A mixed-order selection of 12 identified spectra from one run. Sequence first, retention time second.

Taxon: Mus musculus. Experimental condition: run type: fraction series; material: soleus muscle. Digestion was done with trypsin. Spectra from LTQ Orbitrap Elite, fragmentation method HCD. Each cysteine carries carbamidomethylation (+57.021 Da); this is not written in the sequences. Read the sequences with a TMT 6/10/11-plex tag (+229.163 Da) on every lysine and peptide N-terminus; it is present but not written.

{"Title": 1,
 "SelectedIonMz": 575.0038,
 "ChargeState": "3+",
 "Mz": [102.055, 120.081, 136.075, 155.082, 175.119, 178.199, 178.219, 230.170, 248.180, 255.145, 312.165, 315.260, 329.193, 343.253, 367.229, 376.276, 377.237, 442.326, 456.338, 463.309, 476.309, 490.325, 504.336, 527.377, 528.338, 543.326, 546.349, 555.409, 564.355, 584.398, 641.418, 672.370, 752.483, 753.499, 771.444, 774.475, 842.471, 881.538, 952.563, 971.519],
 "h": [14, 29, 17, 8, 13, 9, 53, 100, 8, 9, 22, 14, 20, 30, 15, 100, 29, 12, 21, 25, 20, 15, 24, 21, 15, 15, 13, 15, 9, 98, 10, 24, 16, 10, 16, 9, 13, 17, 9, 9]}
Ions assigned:
- y1, 175.12
- y3, 329.19
- y5, 543.33
- y6, 672.37
- y7, 771.44
- y8, 842.47
- y9, 971.52
- b1, 343.25
- b2, 456.34
- b3, 527.38
- b4, 584.40
- b6, 752.48
- b7, 881.54
- b8, 952.56
- y2-NH3, 255.15
- y3-NH3, 312.17
- a1, 315.26
- imm(E), 102.06
- intact tag, 230.17
Proposed sequence: LLAGPAEAVETLGPR (very high)
Recorded at 64.0 min

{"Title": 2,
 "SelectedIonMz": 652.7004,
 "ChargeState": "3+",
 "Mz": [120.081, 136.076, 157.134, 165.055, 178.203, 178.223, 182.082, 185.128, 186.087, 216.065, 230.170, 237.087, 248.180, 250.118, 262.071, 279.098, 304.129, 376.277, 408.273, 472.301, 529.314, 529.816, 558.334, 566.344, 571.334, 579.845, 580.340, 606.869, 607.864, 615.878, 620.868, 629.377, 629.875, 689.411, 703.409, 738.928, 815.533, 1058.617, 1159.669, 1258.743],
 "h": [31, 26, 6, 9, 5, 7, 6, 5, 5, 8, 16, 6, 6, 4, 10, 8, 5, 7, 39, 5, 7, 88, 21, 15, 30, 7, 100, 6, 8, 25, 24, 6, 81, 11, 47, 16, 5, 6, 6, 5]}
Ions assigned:
- y1, 182.08
- b3, 815.53
- b3(2+), 408.27
- b4(2+), 472.30
- b5, 1058.62
- b5(2+), 529.82
- b6, 1159.67
- b6(2+), 580.34
- b7, 1258.74
- b7(2+), 629.88
- b8(2+), 703.41
- b9(2+), 738.93
- y2-NH3, 279.10
- b6-H2O(2+), 571.33
- b7-H2O(2+), 620.87
- int. AL-CO, 157.13
- int. AL, 185.13
- int. AN, 186.09
- imm(F), 120.08
- imm(Y), 136.08
- intact tag, 230.17
Proposed sequence: KLDQDTVFALANY (very high)
Recorded at 66.7 min

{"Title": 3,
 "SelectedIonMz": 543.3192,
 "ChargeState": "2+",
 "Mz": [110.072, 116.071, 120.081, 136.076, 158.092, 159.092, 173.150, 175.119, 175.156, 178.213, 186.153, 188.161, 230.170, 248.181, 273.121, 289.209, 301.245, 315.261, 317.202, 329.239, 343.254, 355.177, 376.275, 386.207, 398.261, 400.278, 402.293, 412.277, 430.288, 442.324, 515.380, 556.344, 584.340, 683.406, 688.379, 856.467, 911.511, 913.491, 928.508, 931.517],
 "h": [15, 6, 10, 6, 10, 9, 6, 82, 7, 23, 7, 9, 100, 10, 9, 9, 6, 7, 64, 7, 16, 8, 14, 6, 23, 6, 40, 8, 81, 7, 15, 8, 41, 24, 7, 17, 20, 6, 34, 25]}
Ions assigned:
- y1, 175.12
- y5, 688.38
- b2, 398.26
- b3, 584.34
- b4, 683.41
- y1-NH3, 158.09
- y2-NH3, 273.12
- y3-NH3, 386.21
- a3, 556.34
- imm(W), 159.09
- intact tag, 230.17
Proposed sequence: PAWVLDR (high)
Recorded at 43.4 min

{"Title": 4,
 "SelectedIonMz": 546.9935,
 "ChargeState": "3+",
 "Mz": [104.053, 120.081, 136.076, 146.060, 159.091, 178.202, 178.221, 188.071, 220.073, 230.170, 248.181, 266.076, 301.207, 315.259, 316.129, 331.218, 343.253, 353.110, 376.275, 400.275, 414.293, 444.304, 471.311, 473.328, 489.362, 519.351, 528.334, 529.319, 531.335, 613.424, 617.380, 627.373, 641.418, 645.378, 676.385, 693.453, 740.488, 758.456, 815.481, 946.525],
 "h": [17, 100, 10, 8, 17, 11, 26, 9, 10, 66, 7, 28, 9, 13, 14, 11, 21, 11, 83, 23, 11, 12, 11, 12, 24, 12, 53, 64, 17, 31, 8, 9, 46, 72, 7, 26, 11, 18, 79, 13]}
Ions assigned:
- y1, 376.28
- y2, 489.36
- y4, 693.45
- b1, 331.22
- b2, 444.30
- b3, 531.34
- b4, 645.38
- b5, 758.46
- b6, 815.48
- b7, 946.53
- b4-H2O, 627.37
- a4, 617.38
- imm(M), 104.05
- imm(F), 120.08
- intact tag, 230.17
Proposed sequence: TISNLGMFGIK (very high)
Recorded at 67.9 min

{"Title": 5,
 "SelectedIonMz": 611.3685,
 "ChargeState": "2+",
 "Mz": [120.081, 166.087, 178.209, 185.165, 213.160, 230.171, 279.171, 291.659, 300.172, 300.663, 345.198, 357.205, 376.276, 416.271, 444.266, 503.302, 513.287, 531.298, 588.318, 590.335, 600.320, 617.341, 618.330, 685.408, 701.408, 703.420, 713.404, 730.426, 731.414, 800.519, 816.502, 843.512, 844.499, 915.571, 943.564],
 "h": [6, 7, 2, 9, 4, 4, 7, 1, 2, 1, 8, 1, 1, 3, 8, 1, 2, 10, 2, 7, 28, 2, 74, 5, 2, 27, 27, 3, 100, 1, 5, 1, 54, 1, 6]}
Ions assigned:
- y1, 166.09
- y2, 279.17
- b1, 345.20
- b2, 444.27
- b3, 531.30
- b4, 618.33
- b5, 731.41
- b6, 844.50
- b7, 943.56
- b3-H2O, 513.29
- b4-H2O, 600.32
- b5-H2O, 713.40
- a2, 416.27
- a3, 503.30
- a4, 590.34
- a5, 703.42
- a6, 816.50
- a7, 915.57
- int. IV-CO, 185.17
- int. IV, 213.16
- imm(F), 120.08
- intact tag, 230.17
Proposed sequence: DVSSIIVLF (very high)
Recorded at 81.9 min

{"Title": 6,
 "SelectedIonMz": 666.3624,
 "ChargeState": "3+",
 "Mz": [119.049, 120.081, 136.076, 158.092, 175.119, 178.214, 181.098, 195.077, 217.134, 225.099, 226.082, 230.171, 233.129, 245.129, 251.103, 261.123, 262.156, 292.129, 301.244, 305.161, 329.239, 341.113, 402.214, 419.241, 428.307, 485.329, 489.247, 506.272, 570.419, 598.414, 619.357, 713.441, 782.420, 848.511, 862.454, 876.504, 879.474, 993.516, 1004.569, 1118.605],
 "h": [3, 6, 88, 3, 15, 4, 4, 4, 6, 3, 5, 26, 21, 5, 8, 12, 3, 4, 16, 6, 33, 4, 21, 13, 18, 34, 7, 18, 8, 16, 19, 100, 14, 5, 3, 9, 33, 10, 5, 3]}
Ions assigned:
- y1, 175.12
- y3, 419.24
- y4, 506.27
- y5, 619.36
- y6, 782.42
- y7, 879.47
- y8, 993.52
- b1, 329.24
- b2, 428.31
- b3, 485.33
- b4, 598.41
- b5, 713.44
- b6, 876.50
- b7, 1004.57
- b8, 1118.61
- y1-NH3, 158.09
- y2-NH3, 305.16
- y3-NH3, 402.21
- y4-NH3, 489.25
- y4-NH3(2+), 245.13
- y7-NH3, 862.45
- a1, 301.24
- a4, 570.42
- a6, 848.51
- int. PY-CO, 233.13
- int. PY, 261.12
- int. YQ, 292.13
- imm(F), 120.08
- imm(Y), 136.08
- intact tag, 230.17
Proposed sequence: VVGLDYQNPYLSPFR (very high)
Recorded at 70.4 min

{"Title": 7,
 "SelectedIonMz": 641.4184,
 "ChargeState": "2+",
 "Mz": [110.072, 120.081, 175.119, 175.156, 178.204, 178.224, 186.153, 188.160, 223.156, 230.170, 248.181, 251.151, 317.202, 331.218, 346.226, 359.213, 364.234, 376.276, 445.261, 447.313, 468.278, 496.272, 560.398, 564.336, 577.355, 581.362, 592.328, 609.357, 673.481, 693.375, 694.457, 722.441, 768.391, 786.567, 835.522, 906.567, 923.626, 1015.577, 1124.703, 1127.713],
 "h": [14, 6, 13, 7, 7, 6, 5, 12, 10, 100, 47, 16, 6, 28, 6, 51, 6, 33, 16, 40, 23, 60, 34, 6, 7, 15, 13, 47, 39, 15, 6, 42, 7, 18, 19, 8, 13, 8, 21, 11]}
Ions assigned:
- y1, 376.28
- y2, 447.31
- y3, 560.40
- y4, 673.48
- y5, 786.57
- y6, 923.63
- b1, 359.21
- b2, 496.27
- b3, 609.36
- b4, 722.44
- b5, 835.52
- b6, 906.57
- a1, 331.22
- a2, 468.28
- a3, 581.36
- int. HL-CO, 223.16
- int. HL, 251.15
- int. HLL, 364.23
- imm(H), 110.07
- intact tag, 230.17
Proposed sequence: EHLLLAK (very high)
Recorded at 37.9 min

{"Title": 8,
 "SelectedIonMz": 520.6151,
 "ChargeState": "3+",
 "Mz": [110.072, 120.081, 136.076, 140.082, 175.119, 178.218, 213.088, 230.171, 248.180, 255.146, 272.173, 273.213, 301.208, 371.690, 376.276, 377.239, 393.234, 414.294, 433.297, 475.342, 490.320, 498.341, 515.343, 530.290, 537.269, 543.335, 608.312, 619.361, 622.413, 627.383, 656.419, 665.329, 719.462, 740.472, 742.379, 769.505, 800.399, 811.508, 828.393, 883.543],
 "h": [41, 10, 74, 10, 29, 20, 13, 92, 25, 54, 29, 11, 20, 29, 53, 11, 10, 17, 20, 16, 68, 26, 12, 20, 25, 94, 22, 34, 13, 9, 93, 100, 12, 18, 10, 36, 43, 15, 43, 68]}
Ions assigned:
- y1, 376.28
- y2, 433.30
- y3, 490.32
- y4, 619.36
- b1, 377.24
- b2, 537.27
- b3, 608.31
- b4, 665.33
- b5, 828.39
- a5, 800.40
- imm(F), 120.08
- imm(Y), 136.08
- intact tag, 230.17
Proposed sequence: FCAGYLEGGK (very high)
Recorded at 44.1 min

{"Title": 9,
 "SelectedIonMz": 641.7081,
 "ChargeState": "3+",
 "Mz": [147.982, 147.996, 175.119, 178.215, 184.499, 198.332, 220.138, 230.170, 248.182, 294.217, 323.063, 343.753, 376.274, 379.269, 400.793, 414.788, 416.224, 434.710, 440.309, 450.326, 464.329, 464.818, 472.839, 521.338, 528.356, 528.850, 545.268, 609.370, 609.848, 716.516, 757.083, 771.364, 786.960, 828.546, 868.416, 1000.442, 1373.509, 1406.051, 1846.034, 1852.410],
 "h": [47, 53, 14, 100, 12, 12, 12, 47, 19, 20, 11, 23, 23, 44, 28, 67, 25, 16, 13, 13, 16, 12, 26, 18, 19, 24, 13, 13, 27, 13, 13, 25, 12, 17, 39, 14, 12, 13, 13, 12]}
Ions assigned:
- y1, 175.12
- y4, 416.22
- y5, 545.27
- y7, 771.36
- y8, 868.42
- y8(2+), 434.71
- b1(2+), 294.22
- b2(2+), 343.75
- b3(2+), 379.27
- b4(2+), 414.79
- b5(2+), 464.33
- b6(2+), 528.36
- intact tag, 230.17
Proposed sequence: KVAAVQPPEEGPSR (very high)
Recorded at 28.3 min

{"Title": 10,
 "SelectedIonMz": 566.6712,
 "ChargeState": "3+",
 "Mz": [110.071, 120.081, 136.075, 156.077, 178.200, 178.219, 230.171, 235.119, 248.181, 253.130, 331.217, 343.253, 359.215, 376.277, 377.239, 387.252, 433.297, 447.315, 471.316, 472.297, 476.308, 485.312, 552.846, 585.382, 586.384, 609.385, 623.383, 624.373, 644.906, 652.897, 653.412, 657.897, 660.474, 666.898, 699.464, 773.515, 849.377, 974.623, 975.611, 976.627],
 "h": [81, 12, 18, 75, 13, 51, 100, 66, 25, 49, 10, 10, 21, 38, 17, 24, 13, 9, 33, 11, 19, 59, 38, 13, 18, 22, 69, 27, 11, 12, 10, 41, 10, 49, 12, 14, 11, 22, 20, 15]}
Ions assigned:
- y1, 156.08
- y2, 253.13
- b1, 359.22
- b3(2+), 387.25
- b5(2+), 485.31
- b7(2+), 623.38
- b8(2+), 666.90
- y2-H2O, 235.12
- b5-H2O(2+), 476.31
- b8-H2O(2+), 657.90
- a1, 331.22
- imm(H), 110.07
- imm(Y), 136.08
- intact tag, 230.17
Proposed sequence: EGKPVYISLPH (very high)
Recorded at 44.5 min

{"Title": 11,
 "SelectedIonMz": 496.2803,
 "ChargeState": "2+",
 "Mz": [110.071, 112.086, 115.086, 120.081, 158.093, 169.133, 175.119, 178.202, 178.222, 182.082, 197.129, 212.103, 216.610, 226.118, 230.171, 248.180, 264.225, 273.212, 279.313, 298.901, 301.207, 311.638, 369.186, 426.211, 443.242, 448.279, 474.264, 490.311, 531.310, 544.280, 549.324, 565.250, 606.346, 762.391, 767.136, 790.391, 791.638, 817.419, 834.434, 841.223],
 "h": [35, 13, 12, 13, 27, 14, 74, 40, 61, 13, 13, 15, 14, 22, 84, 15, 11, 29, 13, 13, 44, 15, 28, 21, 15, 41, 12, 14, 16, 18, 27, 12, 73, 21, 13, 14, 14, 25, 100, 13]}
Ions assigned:
- y1, 175.12
- y4, 443.24
- y5, 544.28
- b1, 301.21
- b2, 448.28
- b3, 549.32
- b4, 606.35
- y1-NH3, 158.09
- y3-NH3, 369.19
- y4-NH3, 426.21
- b3-H2O, 531.31
- a1, 273.21
- int. PN, 212.10
- imm(R-NH3), 112.09
- imm(F), 120.08
- intact tag, 230.17
Proposed sequence: AFTGPNR (high)
Recorded at 19.3 min

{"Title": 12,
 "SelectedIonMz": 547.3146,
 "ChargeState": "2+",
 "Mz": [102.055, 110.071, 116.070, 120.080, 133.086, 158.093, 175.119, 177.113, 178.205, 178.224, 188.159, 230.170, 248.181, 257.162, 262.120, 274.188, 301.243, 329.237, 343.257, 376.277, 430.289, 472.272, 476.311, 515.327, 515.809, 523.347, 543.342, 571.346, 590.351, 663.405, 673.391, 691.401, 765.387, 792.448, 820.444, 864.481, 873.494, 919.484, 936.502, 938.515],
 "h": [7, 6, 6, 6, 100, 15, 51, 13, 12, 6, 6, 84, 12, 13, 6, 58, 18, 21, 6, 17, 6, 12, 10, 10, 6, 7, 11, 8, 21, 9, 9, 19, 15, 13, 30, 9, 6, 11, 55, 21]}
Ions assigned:
- y1, 175.12
- y2, 274.19
- y6, 765.39
- b1, 329.24
- b2, 476.31
- b3, 590.35
- b4, 691.40
- b5, 820.44
- y1-NH3, 158.09
- y2-NH3, 257.16
- b4-H2O, 673.39
- a1, 301.24
- a4, 663.41
- a5, 792.45
- imm(E), 102.06
- imm(F), 120.08
- intact tag, 230.17
Proposed sequence: VFNTEVR (very high)
Recorded at 31.3 min